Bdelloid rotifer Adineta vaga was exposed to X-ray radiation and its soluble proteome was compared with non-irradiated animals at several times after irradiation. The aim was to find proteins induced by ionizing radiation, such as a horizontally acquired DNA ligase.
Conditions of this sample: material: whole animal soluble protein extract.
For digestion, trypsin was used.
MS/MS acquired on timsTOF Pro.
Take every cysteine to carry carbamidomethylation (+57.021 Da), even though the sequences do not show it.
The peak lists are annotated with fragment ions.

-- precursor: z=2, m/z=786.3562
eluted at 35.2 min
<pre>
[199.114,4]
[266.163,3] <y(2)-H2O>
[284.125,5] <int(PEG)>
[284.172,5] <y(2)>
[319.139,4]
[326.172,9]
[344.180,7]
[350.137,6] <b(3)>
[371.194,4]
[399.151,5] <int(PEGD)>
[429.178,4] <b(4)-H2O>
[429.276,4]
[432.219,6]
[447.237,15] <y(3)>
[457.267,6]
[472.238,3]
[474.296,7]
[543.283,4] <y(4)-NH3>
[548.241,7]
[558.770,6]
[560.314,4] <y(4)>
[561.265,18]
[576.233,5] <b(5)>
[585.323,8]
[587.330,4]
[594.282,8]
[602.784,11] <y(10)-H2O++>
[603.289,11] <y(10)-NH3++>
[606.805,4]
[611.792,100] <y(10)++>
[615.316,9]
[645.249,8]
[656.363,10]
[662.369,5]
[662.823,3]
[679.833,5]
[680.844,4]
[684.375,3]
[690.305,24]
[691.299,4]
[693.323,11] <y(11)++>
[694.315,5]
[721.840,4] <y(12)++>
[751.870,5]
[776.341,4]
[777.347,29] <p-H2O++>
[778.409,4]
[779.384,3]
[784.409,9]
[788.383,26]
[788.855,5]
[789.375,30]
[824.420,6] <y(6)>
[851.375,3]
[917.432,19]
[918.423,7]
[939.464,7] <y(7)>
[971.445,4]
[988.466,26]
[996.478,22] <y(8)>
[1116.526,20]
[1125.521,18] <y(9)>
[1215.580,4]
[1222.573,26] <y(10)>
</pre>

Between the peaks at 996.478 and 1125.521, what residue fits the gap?
The separation is 129.043, consistent with glutamate (E) at residue mass 129.043.

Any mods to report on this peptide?
No reportable modification.

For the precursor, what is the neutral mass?
In daltons, 1570.698, from (m/z − 1.00728) × 2.

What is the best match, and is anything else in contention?
EGYPEGDYTLYHK
Estimated probability: 99%

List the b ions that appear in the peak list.
b3 and b5.

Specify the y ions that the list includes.
y2, y3, y4, y6, y7, y8, y9, y10, y11 and y12.